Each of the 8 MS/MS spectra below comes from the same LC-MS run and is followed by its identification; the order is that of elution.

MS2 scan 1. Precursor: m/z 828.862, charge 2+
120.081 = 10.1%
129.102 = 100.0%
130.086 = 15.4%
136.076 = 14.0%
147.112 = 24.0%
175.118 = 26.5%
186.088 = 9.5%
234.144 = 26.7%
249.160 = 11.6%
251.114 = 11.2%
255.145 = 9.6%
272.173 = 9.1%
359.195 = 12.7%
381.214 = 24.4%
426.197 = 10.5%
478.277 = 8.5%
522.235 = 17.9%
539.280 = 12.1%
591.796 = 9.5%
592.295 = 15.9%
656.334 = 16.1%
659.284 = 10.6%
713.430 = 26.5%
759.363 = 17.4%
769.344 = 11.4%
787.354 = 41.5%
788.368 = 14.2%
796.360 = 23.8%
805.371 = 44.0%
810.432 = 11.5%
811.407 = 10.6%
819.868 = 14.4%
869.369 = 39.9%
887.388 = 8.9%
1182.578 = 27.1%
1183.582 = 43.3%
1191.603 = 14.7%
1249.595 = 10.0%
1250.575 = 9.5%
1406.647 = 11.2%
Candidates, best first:
- KFMDQHPEM(ox)DFSK via the M+1 peak, 0.90
Mods: oxidation on M9
Share of listed intensity explained: 50%
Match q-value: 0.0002
Source protein: Nuclear migration protein nudC (Nudc, O35685)
Precursor neutral mass: 1655.709 Da (M+1 peak)
Stretches of unproven order: K1-D4, Q5-H6, P7-D10
Explained peaks: 147.112 is y1, 234.144 is y2, 381.214 is y3, 869.369 is y7, 522.235 is b4, 787.354 is b6, 129.102 is y1-H2O, 130.086 is y1-NH3, 805.371 is y7-CH4SO, 769.344 is b6-H2O, 759.363 is a6, 796.360 is precursor-CH4SO 2+, 120.081 is F immonium

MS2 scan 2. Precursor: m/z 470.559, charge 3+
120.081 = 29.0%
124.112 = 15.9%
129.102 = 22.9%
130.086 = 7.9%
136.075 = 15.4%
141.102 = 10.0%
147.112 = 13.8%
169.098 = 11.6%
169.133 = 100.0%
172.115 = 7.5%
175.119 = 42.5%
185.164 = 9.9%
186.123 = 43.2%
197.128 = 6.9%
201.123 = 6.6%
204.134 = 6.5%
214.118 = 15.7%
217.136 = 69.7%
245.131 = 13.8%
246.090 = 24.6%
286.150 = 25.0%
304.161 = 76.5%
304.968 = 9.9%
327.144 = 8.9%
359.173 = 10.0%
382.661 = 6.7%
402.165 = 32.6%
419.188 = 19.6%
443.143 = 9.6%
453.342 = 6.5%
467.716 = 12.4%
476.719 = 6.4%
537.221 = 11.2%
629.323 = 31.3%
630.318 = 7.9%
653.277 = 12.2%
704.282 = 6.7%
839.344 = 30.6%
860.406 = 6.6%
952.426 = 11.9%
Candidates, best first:
- IMNVIGEPIDER and an aluminium ion in place of three protons (+23.958 Da), position not fixed by the fragments, 0.90
Source protein: ATP synthase F(1) complex catalytic subunit beta, mitochondrial (Atp5f1b, P56480)
Precursor neutral mass: 1408.655 Da
Explained peaks: 175.119 is y1, 304.161 is y2, 443.143 is y3, 653.277 is y5, 327.144 is y5 2+, 839.344 is y7, 952.426 is y8, 476.719 is y8 2+, 245.131 is b2, 359.173 is b3, 286.150 is y2-H2O, 382.661 is y6-H2O 2+, 467.716 is y8-H2O 2+, 217.136 is a2, 186.123 is internal NV-CO, 214.118 is internal NV, 246.090 is internal MN

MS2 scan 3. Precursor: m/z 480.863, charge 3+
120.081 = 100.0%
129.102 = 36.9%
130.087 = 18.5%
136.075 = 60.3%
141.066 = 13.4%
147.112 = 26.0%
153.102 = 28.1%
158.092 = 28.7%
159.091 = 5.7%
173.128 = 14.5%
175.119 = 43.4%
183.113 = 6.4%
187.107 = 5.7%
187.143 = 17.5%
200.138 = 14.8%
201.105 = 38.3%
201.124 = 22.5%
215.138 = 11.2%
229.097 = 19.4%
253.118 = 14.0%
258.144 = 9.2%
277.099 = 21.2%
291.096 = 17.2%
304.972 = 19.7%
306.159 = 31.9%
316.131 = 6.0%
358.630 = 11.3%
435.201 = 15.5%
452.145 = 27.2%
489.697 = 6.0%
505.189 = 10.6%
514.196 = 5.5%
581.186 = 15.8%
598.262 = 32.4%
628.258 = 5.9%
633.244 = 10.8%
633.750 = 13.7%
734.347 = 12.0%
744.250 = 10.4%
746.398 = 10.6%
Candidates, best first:
- NAVEEYVYEMR + a calcium ion in place of two protons (+37.947 Da) (site open), 0.90
Source protein: Heat shock 70 kDa protein 4 (Hspa4, Q61316)
Precursor neutral mass: 1439.567 Da
Explained peaks: 175.119 is y1, 306.159 is y2, 435.201 is y3, 598.262 is y4, 514.196 is y7 2+, 581.186 is b5, 744.250 is b6, 505.189 is y7-H2O 2+, 158.092 is a2, 136.075 is Y immonium

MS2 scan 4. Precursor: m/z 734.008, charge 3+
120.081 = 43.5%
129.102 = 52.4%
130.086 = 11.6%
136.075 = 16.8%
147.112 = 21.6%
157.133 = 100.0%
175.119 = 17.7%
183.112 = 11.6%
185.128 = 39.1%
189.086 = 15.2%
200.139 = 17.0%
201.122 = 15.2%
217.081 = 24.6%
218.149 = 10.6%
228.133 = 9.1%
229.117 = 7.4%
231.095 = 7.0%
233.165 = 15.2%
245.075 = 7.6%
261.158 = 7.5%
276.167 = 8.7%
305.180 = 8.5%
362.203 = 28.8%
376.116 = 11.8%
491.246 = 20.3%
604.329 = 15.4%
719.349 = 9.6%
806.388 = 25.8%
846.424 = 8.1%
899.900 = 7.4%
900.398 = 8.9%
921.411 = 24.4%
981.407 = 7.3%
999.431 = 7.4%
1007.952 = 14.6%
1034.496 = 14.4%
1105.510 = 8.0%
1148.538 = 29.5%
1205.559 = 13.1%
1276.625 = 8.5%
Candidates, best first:
- ALSEMDEFKNLDSDIEGSAK via the M+1 peak, 0.99
Mods: none
Share of listed intensity explained: 85%
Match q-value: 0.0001
Source protein: Dynein axonemal heavy chain 17 (Dnah17, Q69Z23)
Precursor neutral mass: 2199.002 Da (M+1 peak)
Stretches of unproven order: A1-L2, S3-E4, M5-F8
Explained peaks: 147.112 is y1, 218.149 is y2, 305.180 is y3, 362.203 is y4, 491.246 is y5, 604.329 is y6, 719.349 is y7, 806.388 is y8, 921.411 is y9, 1034.496 is y10, 1148.538 is y11, 1276.625 is y12, 899.900 is y16 2+, 1007.952 is y18 2+, 185.128 is b2, 129.102 is y1-H2O, 130.086 is y1-NH3, 200.139 is y2-H2O, 201.122 is y2-NH3, 999.431 is y18-NH3 2+, 157.133 is a2, 189.086 is internal SE-CO, 217.081 is internal SE, 228.133 is internal NL, 229.117 is internal LD, 245.075 is internal DE, 276.167 is internal FK, 376.116 is internal EMD, 120.081 is F immonium, 900.398 is y16 2+ 13C

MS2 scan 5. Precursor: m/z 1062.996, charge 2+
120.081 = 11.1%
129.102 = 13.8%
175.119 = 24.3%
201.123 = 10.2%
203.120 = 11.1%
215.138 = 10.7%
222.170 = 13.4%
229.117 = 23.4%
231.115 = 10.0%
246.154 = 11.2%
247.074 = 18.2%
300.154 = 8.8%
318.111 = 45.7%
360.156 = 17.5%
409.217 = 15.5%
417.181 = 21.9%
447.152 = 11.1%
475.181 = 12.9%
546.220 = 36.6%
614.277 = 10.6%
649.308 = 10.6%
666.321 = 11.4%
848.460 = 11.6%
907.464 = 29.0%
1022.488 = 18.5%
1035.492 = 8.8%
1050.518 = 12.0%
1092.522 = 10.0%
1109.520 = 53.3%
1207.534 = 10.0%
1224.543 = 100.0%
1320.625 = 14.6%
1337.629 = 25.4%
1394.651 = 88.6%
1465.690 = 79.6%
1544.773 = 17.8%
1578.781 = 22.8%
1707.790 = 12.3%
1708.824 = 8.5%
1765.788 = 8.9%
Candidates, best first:
- ADMVEIAGLN(deam)SDLQQEYAR via the M+1 peak, 0.90
Mods: deamidation on N10
Share of listed intensity explained: 81%
Source protein: Cilia- and flagella-associated protein 57 (Cfap57, Q9D180)
Precursor neutral mass: 2123.977 Da (M+1 peak)
Stretches of unproven order: A1-M3, L13-Q14, Q15-E16
Explained peaks: 175.119 is y1, 246.154 is y2, 409.217 is y3, 666.321 is y5, 907.464 is y7, 1022.488 is y8, 1109.520 is y9, 1224.543 is y10, 1337.629 is y11, 1394.651 is y12, 1465.690 is y13, 1578.781 is y14, 1707.790 is y15, 318.111 is b3, 417.181 is b4, 546.220 is b5, 1207.534 is y10-NH3, 1320.625 is y11-NH3, 201.123 is internal VE-CO, 203.120 is internal MV-CO, 229.117 is internal VE, 231.115 is internal MV, 247.074 is internal DM, 360.156 is internal MVE, 475.181 is internal DMVE

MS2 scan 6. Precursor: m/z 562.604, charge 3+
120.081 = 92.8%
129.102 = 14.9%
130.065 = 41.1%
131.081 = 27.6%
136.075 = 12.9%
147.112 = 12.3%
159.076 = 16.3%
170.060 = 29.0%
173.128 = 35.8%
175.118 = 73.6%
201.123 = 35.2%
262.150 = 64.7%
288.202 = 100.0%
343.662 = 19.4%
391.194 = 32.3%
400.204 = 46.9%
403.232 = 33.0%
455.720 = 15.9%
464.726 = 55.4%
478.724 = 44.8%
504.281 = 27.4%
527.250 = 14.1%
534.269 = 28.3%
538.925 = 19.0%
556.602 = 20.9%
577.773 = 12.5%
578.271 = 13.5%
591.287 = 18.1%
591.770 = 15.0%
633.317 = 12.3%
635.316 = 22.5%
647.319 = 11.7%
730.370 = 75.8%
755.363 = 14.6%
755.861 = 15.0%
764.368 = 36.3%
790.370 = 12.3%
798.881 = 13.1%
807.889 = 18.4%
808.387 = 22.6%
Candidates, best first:
- ASSFVLALEPELESR with a calcium ion in place of two protons (+37.947 Da); the site is not settled, 0.90
Source protein: Dolichyl-diphosphooligosaccharide--protein glycosyltransferase subunit 1 (Rpn1, Q91YQ5)
Precursor neutral mass: 1684.790 Da
Explained peaks: 175.118 is y1, 262.150 is y2, 391.194 is y3, 504.281 is y4, 633.317 is y5, 730.370 is y6, 647.319 is y11 2+, 764.368 is y13 2+, 807.889 is y14 2+, 538.925 is y14 3+, 159.076 is b2, 755.363 is y13-H2O 2+, 755.861 is y13-NH3 2+, 798.881 is y14-H2O 2+, 131.081 is a2, 556.602 is precursor-H2O 3+, 120.081 is F immonium, 808.387 is y14 2+ 13C

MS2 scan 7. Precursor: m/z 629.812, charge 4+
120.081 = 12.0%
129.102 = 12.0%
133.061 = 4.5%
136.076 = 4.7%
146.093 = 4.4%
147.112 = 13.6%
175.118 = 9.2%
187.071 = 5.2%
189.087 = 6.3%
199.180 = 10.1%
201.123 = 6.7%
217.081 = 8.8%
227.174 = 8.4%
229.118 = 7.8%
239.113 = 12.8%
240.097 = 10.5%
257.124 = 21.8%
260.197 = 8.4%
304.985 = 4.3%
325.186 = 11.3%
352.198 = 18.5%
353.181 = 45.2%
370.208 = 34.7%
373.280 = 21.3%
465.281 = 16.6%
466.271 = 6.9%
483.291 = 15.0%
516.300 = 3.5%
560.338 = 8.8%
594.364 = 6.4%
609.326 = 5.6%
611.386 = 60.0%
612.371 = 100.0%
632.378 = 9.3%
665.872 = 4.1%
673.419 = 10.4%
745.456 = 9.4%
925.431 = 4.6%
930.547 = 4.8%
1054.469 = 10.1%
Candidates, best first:
- SEITHELDEMIGETNALTDIKR via the M+1 peak, 0.90
Mods: none
Share of listed intensity explained: 13%
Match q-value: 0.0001
Source protein: Tektin-3 (Tekt3, Q6X6Z7)
Precursor neutral mass: 2515.219 Da (M+1 peak)
Stretches of unproven order: S1-E2, I3-D8, G12-E13, N15-A16, T18-K21
Explained peaks: 175.118 is y1, 632.378 is y5, 745.456 is y6, 930.547 is y8, 516.300 is y9 2+, 609.326 is y11 2+, 665.872 is y12 2+, 217.081 is b2, 925.431 is b8, 1054.469 is b9, 189.087 is a2

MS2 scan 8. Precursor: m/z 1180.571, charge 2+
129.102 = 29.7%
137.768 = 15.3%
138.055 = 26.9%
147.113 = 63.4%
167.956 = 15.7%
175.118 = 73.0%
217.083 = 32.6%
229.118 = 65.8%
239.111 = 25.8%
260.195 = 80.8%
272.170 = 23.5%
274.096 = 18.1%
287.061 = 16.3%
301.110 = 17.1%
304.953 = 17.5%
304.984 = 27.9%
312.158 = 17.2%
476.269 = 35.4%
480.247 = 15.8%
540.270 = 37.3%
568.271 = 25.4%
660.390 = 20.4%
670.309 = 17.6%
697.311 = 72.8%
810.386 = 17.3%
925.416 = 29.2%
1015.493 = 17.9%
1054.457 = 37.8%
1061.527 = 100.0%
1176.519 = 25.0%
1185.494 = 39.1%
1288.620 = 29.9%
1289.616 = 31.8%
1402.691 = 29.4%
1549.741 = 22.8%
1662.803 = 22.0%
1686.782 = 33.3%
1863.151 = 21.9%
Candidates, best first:
- SEITHELDEMIGETNALTDIK via the M+1 peak, 0.99
Mods: none
Share of listed intensity explained: 65%
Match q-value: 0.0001
Source protein: Tektin-3 (Tekt3, Q6X6Z7)
Precursor neutral mass: 2359.127 Da (M+1 peak)
Stretches of unproven order: S1-E2, T4-H5, G12-N15, A16-L17, T18-D19
Explained peaks: 147.113 is y1, 260.195 is y2, 476.269 is y4, 660.390 is y6, 1061.527 is y10, 1549.741 is y14, 1662.803 is y15, 1015.493 is y18 2+, 217.083 is b2, 568.271 is b5, 697.311 is b6, 810.386 is b7, 925.416 is b8, 1054.457 is b9, 1185.494 is b10, 129.102 is y1-H2O, 1288.620 is y12-NH3, 312.158 is b3-H2O, 229.118 is internal LD, 239.111 is internal TH, 1289.616 is y12-NH3 13C

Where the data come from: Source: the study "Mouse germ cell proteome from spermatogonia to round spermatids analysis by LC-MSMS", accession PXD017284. Organism: Mus musculus. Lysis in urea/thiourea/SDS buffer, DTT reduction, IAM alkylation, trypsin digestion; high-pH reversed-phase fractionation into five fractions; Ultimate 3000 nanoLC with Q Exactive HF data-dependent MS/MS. Proteins were cut into peptides with trypsin. The measurements used Q Exactive HF as the mass spectrometer and HCD for fragmentation.